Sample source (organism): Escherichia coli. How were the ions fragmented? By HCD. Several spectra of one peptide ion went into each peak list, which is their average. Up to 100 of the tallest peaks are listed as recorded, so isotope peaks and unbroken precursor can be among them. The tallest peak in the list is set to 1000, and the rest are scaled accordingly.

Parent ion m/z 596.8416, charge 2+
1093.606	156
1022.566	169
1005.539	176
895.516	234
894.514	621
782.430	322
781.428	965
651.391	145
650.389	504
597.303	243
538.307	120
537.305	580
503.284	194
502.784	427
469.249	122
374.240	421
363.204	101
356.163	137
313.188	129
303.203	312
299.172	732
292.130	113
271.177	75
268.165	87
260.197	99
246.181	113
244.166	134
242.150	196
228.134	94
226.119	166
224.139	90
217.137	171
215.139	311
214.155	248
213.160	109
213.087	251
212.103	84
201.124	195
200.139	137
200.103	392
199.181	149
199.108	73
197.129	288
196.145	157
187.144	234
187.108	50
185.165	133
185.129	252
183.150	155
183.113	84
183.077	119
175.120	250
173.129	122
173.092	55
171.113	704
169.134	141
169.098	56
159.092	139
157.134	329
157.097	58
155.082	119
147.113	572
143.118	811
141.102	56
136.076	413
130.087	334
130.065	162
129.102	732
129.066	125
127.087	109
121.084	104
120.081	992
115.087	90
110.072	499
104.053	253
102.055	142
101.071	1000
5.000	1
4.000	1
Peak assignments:
y1 147.11
y2 246.18
y3 303.20
y4 374.24
y5 537.31
y6 650.39
y7 781.43
y8 894.51
y9 1022.57
y10 1093.61
b2 171.11
b3 299.17
y1-H2O 129.10
y1-NH3 130.09
y9-NH3 1005.54
a2 143.12
a3 271.18
AG internal 129.07
GV internal 157.10
AQ internal 200.10
QI-CO internal 214.16
AGV internal 228.13
QI internal 242.15
YAG internal 292.13
AQI internal 313.19
imm. Q 101.07
imm. M 104.05
imm. Y 136.08
y5+i 538.31
y6+i 651.39
y7+i 782.43
y8+i 895.52
Proposed peptides:
  VAQIMLYAGVK | 99%
Modifications: none; Monoisotopic mass: 1191.6686 Da; Explained intensity: 59%; Bond coverage: 10 of 10; Protein match: Thiosulfate sulfurtransferase YnjE (ynjE, P78067); Stretches of unproven order: none